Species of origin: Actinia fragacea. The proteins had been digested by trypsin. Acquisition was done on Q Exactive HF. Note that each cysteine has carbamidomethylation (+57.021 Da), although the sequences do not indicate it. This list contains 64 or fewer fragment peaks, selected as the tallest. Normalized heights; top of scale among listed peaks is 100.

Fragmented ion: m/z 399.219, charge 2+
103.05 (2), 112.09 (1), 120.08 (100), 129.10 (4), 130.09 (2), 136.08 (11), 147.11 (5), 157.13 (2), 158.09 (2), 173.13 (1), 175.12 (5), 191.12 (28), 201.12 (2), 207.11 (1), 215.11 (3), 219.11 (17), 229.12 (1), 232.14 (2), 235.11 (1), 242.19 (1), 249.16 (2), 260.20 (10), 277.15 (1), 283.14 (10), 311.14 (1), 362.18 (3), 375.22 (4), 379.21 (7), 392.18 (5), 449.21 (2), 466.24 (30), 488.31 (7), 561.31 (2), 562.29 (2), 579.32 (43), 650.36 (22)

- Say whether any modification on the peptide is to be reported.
  No, nothing to report.

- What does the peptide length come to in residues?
  The peptide is 7 residues long.

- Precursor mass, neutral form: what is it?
  Subtract 1.00728 from the m/z and multiply the result by 2: 796.423 Da.

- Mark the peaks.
  m/z 120.08: F immonium
m/z 579.32: y5
m/z 466.24: y4
m/z 191.12: a2
m/z 650.36: y6
m/z 219.11: b2
m/z 379.21: y3
m/z 175.12: y1
m/z 215.11: y2-NH3
m/z 362.18: y3-NH3
m/z 449.21: y4-NH3
m/z 232.14: y2
m/z 561.31: y5-H2O
m/z 201.12: LS internal
m/z 562.29: y5-NH3
m/z 158.09: y1-NH3
m/z 207.11: SF-CO internal
m/z 235.11: SF internal
m/z 112.09: R-NH3 immonium
m/z 173.13: LS-CO internal

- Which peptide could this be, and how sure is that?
  - FALSFGR (confidence 0.99)

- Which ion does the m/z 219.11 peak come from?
  The ion observed at m/z 219.11 is b2. It represents the first 2 residues (FA), charge 1+.

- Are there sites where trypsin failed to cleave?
  None present.

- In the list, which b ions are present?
  b2.